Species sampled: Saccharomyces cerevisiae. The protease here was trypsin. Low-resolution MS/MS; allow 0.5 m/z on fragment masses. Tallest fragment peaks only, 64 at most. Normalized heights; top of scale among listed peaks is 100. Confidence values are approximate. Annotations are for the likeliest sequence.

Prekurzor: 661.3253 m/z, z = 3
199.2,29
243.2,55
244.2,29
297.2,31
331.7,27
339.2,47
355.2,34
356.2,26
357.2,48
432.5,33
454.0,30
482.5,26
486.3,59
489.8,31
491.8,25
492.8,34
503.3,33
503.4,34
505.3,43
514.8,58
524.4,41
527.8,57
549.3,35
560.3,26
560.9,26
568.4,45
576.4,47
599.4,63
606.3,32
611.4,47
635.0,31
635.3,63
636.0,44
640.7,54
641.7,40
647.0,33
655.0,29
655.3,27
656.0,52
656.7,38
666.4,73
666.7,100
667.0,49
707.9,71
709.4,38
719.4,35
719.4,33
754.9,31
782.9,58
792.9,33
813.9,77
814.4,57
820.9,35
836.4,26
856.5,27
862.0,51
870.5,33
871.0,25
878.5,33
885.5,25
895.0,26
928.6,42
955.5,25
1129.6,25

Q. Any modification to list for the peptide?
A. No, none to report.

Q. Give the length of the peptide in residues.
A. Number of residues: 19.

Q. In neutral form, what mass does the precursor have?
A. Result 1980.954 Da; calc: (m/z − 1.00728) × 3.

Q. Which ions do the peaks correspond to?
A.
* 635.3 = y12^2
* 870.5 = y16^2
* 243.2 = b3
* 357.2 = b4
* 486.3 = b5
* 599.4 = b6
* 667.0 = b14^2
* 862.0 = b17^2
* 339.2 = b4-H2O
* 655.3 = p-H2O^3

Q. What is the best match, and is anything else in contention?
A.
- GNANELNAAYAADGYARIK: 95%

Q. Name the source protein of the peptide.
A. Pyruvate decarboxylase isozyme 2 (PDC5, P16467), residues 47 to 65; it is shared, with other genes numbering 2.

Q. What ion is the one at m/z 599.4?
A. m/z 599.4: b6, the first 6 residues (GNANEL), charge 1+.

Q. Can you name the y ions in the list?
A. y12 and y16.